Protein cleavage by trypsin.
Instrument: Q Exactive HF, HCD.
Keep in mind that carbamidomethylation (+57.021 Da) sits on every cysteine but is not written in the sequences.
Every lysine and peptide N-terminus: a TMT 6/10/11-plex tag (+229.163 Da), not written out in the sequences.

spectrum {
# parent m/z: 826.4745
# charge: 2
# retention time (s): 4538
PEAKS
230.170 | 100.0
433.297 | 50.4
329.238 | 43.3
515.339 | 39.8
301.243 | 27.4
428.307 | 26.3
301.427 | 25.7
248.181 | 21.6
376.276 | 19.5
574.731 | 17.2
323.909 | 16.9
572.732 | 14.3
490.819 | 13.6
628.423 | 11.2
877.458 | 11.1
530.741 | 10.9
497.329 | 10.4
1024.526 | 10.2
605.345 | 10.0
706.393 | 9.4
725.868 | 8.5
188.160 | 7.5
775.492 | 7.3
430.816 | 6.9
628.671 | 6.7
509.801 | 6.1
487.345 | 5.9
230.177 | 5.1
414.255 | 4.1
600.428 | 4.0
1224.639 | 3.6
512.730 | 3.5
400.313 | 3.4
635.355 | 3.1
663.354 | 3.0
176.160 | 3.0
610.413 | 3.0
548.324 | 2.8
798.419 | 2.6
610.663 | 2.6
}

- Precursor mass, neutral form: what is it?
  1650.934 Da, the result of (m/z minus 1.00728) times 2.

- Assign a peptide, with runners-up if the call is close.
  VVSIFGNTGDGK 0.99

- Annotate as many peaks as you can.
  [(230.170, "whole tag"), (301.243, "a1"), (329.238, "b1"), (376.276, "y1"), (400.313, "a2"), (428.307, "b2"), (433.297, "y2"), (487.345, "a3"), (497.329, "b3-18"), (515.339, "b3"), (548.324, "y3"), (600.428, "a4"), (605.345, "y4"), (610.413, "b4-18"), (628.423, "b4"), (706.393, "y5"), (775.492, "b5"), (877.458, "y7"), (1024.526, "y8"), (1224.639, "y10")]

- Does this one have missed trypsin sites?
  Count: 0.

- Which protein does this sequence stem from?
  Zinc finger FYVE domain-containing protein 1 (Zfyve1, Q810J8), residues 182 to 193 (shared; other genes: 1).

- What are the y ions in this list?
  y1, y2, y3, y4, y5, y7, y8 and y10.

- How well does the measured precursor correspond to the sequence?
  The m/z should be 826.4746 in theory, so the error is -0.1 ppm.